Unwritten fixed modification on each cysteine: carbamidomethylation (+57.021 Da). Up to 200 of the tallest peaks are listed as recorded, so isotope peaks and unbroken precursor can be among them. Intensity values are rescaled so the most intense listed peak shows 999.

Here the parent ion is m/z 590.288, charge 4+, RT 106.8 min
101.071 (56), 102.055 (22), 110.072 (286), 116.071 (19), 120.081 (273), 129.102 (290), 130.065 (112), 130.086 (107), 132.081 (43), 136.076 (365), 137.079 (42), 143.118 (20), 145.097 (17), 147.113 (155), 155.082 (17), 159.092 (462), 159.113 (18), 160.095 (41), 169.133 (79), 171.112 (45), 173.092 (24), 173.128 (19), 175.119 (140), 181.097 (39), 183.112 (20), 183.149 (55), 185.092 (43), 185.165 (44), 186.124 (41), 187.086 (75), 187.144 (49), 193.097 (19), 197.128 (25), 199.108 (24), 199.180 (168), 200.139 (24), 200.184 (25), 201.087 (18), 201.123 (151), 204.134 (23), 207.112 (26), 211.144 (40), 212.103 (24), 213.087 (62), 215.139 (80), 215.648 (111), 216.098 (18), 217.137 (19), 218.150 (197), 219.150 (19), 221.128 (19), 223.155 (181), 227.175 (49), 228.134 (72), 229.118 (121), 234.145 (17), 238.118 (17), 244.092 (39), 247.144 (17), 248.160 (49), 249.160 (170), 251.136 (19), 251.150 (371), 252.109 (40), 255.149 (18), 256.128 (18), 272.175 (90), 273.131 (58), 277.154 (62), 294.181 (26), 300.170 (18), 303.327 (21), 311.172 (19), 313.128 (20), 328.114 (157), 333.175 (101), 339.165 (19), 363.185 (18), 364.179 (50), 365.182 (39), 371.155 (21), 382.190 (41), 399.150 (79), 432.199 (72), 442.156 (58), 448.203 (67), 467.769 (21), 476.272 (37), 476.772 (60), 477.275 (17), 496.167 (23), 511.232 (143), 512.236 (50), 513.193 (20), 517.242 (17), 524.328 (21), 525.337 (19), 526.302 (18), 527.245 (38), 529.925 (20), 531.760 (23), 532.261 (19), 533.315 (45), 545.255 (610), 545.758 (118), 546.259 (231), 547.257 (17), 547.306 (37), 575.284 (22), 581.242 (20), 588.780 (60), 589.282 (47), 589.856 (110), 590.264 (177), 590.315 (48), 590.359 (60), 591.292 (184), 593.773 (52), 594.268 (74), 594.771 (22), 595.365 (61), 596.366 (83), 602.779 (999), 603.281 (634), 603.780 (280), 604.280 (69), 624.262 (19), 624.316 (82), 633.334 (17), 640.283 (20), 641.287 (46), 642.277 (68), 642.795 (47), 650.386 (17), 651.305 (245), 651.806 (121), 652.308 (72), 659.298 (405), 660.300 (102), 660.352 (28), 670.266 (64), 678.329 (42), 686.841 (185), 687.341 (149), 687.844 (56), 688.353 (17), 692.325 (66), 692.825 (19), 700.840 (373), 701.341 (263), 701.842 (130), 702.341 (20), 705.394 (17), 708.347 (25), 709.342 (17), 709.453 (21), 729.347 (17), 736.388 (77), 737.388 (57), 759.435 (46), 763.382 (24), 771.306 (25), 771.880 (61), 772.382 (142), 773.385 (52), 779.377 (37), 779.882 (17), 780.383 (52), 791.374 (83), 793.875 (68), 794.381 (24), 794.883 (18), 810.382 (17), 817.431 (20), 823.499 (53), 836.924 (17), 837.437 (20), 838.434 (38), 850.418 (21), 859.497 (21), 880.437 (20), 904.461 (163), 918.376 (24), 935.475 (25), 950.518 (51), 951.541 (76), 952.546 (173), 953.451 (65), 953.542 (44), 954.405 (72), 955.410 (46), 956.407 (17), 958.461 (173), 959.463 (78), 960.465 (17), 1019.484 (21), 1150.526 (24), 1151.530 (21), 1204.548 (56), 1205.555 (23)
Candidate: HLMEISQNHNPVWINPDDAK (0.99)
PTMs: none
Intensity explained: 59%
Cleavages seen: 15 of 19
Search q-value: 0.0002
Order not fixed by the main ion series: H1-L2, S6-N8, H9-N10
Marked peaks:
602.779: b10^2
603.281: b10^2 isotope
545.255: y5
159.092: immonium W
659.298: y6
700.840: b12^2
251.150: b2
129.102: y1-H2O
110.072: immonium H
603.780: b10^2 2nd isotope
701.341: b12^2 isotope
651.305: b11^2
546.259: y5 isotope
218.150: y2
223.155: a2
958.461: y8
328.114: int PDD
147.113: y1
201.123: y2-NH3
511.232: b4
772.382: y7
701.842: b12^2 2nd isotope
651.806: b11^2 isotope
130.086: y1-NH3
660.300: y6 isotope
333.175: y3
272.175: int WI-CO
624.316: b5
399.150: int PDDA
169.133: int PV-CO
959.463: y8 isotope
594.268: b10-NH3^2
652.308: b11^2 2nd isotope
228.134: int IN
604.280: b10^2 3rd isotope
642.277: y6-NH3
793.875: b13^2
448.203: y4
692.325: b12-NH3^2
953.451: b8
213.087: int PD
442.156: int NPDD
273.131: y5^2
1204.548: b10
101.071: immonium Q
773.385: y7 isotope
593.773: b10-H2O^2
512.236: b4 isotope
642.795: b11-NH3^2
641.287: y6-H2O
185.092: int PD-CO
160.095: immonium W isotope
382.190: b3
252.109: int NH
527.245: y5-H2O
197.128: int PV
794.381: b13^2 isotope
200.139: y2-H2O
212.103: int NP
1205.555: b10 isotope
594.771: b10-NH3^2 isotope
102.055: immonium E
850.418: b14^2
702.341: b12^2 3rd isotope
311.172: int NPV
692.825: b12-NH3^2 isotope
300.170: int WI
794.883: b13^2 2nd isotope
216.098: int SQ
960.465: y8 2nd isotope

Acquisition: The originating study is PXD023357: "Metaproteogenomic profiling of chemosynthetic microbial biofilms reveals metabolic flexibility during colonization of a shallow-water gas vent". The sample: organism: microbial mat metagenome (Epsilon- and Gammaproteobacteria); material: filamentous microbial biofilm; setting: shallow-water marine gas vent, about 3 m depth; extract: total protein, Laemmli buffer and urea, in-gel trypsin digest; method: label-free nanoLC-MS/MS, C18, Q Exactive HF, data-dependent acquisition. Proteolysis was carried out with trypsin.